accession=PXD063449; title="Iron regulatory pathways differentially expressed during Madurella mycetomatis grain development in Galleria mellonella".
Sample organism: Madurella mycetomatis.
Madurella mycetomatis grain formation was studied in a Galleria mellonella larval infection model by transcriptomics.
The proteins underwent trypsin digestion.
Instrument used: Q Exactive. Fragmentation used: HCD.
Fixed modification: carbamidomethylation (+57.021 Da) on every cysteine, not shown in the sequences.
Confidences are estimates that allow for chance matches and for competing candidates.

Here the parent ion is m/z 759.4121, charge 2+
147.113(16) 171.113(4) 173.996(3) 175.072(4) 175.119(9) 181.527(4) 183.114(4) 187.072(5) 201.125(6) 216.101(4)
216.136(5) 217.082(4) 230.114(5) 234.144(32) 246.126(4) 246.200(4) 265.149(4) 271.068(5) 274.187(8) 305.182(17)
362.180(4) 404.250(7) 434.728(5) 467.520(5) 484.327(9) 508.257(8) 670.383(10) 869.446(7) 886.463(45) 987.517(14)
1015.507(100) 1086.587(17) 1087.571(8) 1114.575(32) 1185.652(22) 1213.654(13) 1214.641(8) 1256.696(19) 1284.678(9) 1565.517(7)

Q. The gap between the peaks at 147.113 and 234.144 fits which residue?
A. Observed difference: 87.031. Matching residue: serine (S). Residue mass: 87.032.

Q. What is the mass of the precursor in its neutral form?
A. The m/z less the proton mass (1.00728), all multiplied by 2, is 1516.810 Da.

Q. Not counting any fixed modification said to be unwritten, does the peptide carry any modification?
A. Negative.

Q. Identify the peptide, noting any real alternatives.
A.
  RTLLGETDEVVASK (prob. 99%)

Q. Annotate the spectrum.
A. 147.113: y1, 234.144: y2, 305.182: y3, 404.250: y4, 484.327: b4, 670.383: b6, 886.463: b8, 1015.507: b9, 508.257: b9++, 1114.575: b10, 1284.678: b12, 216.136: y2-H2O, 434.728: b8-H2O++, 987.517: a9, 171.113: internal LG, 187.072: internal GE, 217.082: internal TD

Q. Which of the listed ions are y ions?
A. y1, y2, y3 and y4.

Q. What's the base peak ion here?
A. m/z 1015.507: b9, the first 9 residues (RTLLGETDE), charge 1+.